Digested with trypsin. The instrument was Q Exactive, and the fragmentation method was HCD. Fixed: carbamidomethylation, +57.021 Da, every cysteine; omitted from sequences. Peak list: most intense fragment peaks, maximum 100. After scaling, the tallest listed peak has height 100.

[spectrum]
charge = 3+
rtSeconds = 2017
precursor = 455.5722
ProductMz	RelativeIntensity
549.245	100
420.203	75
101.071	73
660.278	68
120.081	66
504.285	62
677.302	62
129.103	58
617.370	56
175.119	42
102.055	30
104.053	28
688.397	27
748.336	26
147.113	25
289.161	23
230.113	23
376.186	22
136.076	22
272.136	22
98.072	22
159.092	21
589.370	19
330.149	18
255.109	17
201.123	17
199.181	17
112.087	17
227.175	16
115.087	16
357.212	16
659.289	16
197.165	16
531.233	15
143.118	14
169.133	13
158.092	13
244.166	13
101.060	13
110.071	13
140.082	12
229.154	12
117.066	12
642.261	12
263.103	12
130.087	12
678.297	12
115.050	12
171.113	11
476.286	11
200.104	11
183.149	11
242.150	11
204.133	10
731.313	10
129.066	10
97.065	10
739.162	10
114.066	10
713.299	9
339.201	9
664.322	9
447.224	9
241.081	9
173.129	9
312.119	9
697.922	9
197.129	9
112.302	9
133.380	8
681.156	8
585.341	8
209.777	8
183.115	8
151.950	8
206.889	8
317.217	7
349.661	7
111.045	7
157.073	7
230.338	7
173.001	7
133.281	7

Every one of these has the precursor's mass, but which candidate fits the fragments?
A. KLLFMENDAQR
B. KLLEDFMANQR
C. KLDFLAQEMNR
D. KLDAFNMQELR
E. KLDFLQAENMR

C, peptide KLDFLAQEMNR. Matched b and y ions stand at 1 for A, 1 for B, 10 for C, 2 for D and 7 for E.

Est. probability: 0.99
Identified fragments:
- 175.119: y1
- 289.161: y2
- 420.203: y3
- 549.245: y4
- 677.302: y5
- 748.336: y6
- 357.212: b3
- 504.285: b4
- 617.370: b5
- 688.397: b6
- 158.092: y1-17
- 272.136: y2-17
- 531.233: y4-18
- 659.289: y5-18
- 660.278: y5-17
- 330.149: y5-18^2
- 731.313: y6-17
- 339.201: b3-18
- 476.286: a4
- 589.370: a5
- 200.104: internal-AQ
- 263.103: internal-DF
- 376.186: internal-LDF
- 447.224: internal-DFLA
- 101.071: Imm-Q
- 102.055: Imm-E
- 104.053: Imm-M
- 112.087: Imm-R-17
- 120.081: Imm-F